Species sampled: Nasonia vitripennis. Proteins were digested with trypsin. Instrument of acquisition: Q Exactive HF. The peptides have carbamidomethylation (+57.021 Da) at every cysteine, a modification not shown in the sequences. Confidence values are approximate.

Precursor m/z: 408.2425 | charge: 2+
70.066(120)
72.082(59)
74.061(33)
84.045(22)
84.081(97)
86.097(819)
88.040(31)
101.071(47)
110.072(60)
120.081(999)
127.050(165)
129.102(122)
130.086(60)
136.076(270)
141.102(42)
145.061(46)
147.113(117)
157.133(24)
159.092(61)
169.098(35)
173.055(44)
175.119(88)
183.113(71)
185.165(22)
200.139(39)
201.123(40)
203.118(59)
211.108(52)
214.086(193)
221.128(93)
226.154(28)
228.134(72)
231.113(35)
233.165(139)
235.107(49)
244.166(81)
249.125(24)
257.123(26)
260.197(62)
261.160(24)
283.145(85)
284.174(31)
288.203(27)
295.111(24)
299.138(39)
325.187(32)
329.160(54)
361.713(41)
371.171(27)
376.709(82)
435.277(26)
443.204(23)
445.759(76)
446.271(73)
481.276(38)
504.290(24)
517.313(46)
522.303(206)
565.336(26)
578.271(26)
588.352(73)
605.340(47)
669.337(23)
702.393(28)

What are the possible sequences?
LNAAWLK (99%)

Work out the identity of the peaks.
147.113 [y1], 260.197 [y2], 446.271 [y3], 517.313 [y4], 588.352 [y5], 702.393 [y6], 228.134 [b2], 129.102 [y1-H2O], 130.086 [y1-NH3], 211.108 [b2-NH3], 200.139 [a2], 257.123 [internal NAA], 329.160 [internal AAW], 443.204 [internal NAAW], 84.081 [K-NH3 immonium], 86.097 [L/I immonium], 159.092 [W immonium]